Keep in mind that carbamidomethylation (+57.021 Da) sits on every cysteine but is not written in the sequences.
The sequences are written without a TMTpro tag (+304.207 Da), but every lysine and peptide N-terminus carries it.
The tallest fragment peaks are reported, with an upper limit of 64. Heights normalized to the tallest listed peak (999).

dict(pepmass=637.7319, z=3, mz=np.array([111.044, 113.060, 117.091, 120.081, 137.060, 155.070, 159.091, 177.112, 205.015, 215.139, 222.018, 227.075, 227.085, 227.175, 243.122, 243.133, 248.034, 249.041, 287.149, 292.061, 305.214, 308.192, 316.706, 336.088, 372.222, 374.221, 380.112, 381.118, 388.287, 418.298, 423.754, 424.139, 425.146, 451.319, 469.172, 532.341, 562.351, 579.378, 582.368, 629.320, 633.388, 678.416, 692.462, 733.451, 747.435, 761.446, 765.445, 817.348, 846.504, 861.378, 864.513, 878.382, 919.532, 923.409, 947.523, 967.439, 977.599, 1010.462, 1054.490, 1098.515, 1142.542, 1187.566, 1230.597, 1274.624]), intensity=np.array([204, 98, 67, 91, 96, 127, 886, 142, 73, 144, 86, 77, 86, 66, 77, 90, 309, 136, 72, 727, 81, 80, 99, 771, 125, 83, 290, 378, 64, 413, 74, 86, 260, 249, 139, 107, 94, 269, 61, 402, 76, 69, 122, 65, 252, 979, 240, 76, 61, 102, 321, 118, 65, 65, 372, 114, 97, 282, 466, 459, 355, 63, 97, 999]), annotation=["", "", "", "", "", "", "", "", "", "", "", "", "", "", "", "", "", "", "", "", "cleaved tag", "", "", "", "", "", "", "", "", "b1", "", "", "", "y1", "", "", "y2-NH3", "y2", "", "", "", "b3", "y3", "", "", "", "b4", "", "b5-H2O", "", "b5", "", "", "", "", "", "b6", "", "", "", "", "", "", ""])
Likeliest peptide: LPYSVLLEIQK
How sure: 0.99
Other candidates: n/a
Modified residues: only the fixed ones | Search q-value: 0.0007

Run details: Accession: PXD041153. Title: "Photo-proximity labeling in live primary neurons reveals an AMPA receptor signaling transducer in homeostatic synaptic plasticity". Organism of origin: Rattus norvegicus. Antibody-directed photo-proximity biotinylation in live neurons, streptavidin enrichment, digestion, TMT labelling and fractionation; nanoLC C18 120 min gradient on Orbitrap Exploris 480 with FAIMS (-50/-57/-64 V), positive DDA, HCD. Conditions of this sample: material: primary neurons. The peptides come from proteins digested with trypsin. The peptides were measured on Orbitrap Exploris 480. Fragment peaks have been charge-reduced to 1+ wherever their charge could be determined.